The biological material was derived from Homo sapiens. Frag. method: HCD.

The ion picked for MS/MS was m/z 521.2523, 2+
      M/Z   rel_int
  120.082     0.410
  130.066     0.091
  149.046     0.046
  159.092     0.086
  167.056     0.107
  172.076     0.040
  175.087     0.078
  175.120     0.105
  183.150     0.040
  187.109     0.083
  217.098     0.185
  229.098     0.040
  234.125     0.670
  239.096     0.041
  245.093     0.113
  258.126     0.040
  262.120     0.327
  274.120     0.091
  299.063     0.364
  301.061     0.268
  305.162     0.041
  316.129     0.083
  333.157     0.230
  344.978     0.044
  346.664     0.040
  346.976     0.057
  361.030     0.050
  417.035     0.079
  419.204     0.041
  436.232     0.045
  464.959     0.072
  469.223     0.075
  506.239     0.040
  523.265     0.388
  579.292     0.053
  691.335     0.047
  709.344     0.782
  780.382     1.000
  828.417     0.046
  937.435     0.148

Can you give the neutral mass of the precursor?
It is 1040.490 Da, since (m/z − 1.00728) × 2 gives that value.

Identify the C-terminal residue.
R (arginine).

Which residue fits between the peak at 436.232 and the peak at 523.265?
The spacing comes out at 87.033. That corresponds to serine (S), residue mass 87.032.

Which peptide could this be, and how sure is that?
#1 NFAWSNFR, 0.99

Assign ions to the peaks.
F immonium: 120.082
W immonium: 159.092
y1: 175.120
a2: 234.125
b2-NH3: 245.093
int. AW: 258.126
b2: 262.120
int. WS: 274.120
a3: 305.162
b3-NH3: 316.129
b3: 333.157
y5-NH3(2+): 346.664
y3-NH3: 419.204
y3: 436.232
y4-NH3: 506.239
y4: 523.265
y5-H2O: 691.335
y5: 709.344
y6: 780.382

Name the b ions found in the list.
b2 and b3.

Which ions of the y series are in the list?
y1, y3, y4, y5 and y6.

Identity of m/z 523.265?
Ion: y4. m/z: 523.265. Corresponds to the last 4 residues (SNFR), charge 1+.

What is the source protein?
Gamma-tubulin complex component 5 (TUBGCP5, Q96RT8), residues 42 to 49.